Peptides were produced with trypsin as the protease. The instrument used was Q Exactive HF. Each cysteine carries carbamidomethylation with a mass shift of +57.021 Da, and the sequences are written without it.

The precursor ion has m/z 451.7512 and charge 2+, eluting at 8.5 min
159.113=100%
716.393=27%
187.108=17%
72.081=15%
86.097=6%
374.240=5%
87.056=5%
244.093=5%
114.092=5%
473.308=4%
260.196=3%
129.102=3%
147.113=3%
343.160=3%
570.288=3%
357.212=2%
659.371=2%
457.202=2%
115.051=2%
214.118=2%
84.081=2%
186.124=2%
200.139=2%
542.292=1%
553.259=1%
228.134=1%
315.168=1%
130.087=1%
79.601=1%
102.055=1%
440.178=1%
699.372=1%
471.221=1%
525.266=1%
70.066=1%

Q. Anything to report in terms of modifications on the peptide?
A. No, nothing to report.

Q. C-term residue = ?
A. Lysine (K)

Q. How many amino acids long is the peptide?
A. A total of 9 residues.

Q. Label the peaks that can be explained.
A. 147.113 is y1+; 260.196 is y2+; 374.240 is y3+; 473.308 is y4+; 659.371 is y6+; 716.393 is y7+; 187.108 is b2+; 129.102 is y1-H2O+; 130.087 is y1-NH3+; 357.212 is y3-NH3+; 699.372 is y7-NH3+; 159.113 is a2+; 115.051 is int(GG); 186.124 is int(VN-CO); 200.139 is int(NL-CO); 214.118 is int(VN); 228.134 is int(NL); 244.093 is int(GGE); 343.160 is int(EVN); 72.081 is Imm-V; 84.081 is Imm-K-NH3; 86.097 is Imm-L/I; 87.056 is Imm-N; 102.055 is Imm-E

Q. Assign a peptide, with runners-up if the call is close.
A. SVGGEVNLK - near certain, 99%

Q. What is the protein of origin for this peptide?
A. Vitellogenin B (A0A4Y5R7W2, Locusta migratoria), residues 486 to 494.

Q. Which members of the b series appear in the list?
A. b2.

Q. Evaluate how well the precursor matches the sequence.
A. m/z (calc) = 451.7507; error = +1.1 ppm.